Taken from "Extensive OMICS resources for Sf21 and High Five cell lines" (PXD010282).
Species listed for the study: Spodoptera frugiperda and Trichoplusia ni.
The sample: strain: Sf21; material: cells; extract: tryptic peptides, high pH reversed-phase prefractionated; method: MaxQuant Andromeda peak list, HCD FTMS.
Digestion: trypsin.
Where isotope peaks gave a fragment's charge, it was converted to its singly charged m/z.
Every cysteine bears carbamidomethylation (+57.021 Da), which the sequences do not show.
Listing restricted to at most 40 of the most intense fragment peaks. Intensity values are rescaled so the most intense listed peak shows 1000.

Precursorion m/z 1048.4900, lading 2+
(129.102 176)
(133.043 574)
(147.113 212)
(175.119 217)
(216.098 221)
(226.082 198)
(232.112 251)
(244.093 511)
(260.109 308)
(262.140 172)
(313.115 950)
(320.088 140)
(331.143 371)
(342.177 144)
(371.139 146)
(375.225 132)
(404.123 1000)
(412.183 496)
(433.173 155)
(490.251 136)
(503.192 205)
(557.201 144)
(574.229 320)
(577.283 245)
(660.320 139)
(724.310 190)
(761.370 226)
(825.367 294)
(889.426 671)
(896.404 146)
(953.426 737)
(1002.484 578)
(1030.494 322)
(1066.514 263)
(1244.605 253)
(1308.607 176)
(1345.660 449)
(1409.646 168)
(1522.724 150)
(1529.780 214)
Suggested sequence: NECVALTNQIGATM(+15.99)SDLDK
Probability: 99%
Intensity explained: 71% | Precursor neutral mass: 2094.965 Da | Order not fixed by the main ion series: N1-E2, L6-T7, N8-Q9, T13-M14
Peak labels: y1 at 147.113; y2 at 262.140; y3 at 375.225; y4 at 490.251; y5 at 577.283; y7 at 825.367; y8 at 896.404; y9 at 953.426; y10 at 1066.514; y12 at 1308.607; b2 at 244.093; b3 at 404.123; b4 at 503.192; b5 at 574.229; y1-H2O at 129.102; y6-CH4SO at 660.320; y7-CH4SO at 761.370; y9-CH4SO at 889.426; y12-CH4SO at 1244.605; y13-CH4SO at 1345.660; y15-CH4SO at 1529.780; b2-H2O at 226.082; b5-NH3 at 557.201; a2 at 216.098; int CV-CO at 232.112; int CV at 260.109; int CVA at 331.143; immonium C(cam) at 133.043